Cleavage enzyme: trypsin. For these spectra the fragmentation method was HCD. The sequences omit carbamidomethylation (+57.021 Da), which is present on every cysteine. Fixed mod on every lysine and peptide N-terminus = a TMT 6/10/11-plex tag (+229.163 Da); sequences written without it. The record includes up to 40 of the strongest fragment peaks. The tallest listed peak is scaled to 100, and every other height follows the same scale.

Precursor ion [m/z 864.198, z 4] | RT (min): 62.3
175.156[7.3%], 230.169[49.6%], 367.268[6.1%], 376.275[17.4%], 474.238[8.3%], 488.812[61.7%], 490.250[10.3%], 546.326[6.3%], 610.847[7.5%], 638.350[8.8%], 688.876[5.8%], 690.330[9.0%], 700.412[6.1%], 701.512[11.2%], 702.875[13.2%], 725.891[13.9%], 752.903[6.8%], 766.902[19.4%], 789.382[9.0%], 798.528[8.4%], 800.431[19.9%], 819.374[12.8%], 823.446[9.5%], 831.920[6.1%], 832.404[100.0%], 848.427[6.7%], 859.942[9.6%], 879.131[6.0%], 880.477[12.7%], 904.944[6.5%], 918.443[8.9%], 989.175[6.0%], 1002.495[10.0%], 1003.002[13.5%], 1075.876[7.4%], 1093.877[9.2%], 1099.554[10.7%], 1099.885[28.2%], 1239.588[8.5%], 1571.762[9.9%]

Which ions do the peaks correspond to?
| m/z | ion |
|---|---|
| 230.169 | whole tag |
| 367.268 | y2++ |
| 376.275 | y1+ |
| 488.812 | y5++ |
| 490.250 | b2+ |
| 546.326 | y6++ |
| 610.847 | y7++ |
| 638.350 | b7++ |
| 690.330 | b4+ |
| 702.875 | b8++ |
| 725.891 | y9++ |
| 766.902 | b9++ |
| 819.374 | b5+ |
| 823.446 | b10++ |
| 859.942 | prec-NH3++++ |
| 879.131 | y17+++ |
| 880.477 | b11++ |
| 904.944 | y12++ |
| 918.443 | b6+ |
| 1002.495 | b13++ |
| 1003.002 | b13++ isotope |
| 1239.588 | b17++ |

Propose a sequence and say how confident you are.
MEAEEVKEQINEDTEEDGGEKK
Probability correct: 0.99

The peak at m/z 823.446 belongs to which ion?
Peak at m/z 823.446, assigned b10++: the first 10 residues (MEAEEVKEQI), charge 2+.